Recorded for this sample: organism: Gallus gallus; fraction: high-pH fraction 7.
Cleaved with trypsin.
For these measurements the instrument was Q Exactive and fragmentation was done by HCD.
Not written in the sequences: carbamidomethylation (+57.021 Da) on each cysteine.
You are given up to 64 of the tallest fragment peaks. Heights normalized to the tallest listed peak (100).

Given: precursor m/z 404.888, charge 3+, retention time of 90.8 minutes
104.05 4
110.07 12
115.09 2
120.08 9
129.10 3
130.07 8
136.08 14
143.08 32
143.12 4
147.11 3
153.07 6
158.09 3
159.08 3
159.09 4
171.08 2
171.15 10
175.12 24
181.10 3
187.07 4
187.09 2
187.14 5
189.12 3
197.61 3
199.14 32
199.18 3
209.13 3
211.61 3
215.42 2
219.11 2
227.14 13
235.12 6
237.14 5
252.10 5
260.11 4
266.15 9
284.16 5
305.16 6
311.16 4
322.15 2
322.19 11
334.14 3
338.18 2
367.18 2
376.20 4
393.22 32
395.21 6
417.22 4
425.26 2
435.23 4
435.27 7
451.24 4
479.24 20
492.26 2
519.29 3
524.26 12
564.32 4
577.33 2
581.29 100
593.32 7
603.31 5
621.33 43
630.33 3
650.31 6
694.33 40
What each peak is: y1 +R (175.12) | y3 +FI (435.27) | y4 +E (564.32) | y5 +G (621.33) | b2 +HV (237.14) | b4++ +GQ (211.61) | b5 +G (479.24) | y1-NH3 (158.09) | a5 (451.24) | internal-GEF (334.14) | immonium H (110.07) | immonium F (120.08)
Likeliest peptide: HVGQGIGEFIR, fairly high
Modified residues: none
Chemical formula: C54H85N17O15
Explained intensity: 23%
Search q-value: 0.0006
Observed mass: 1211.642 Da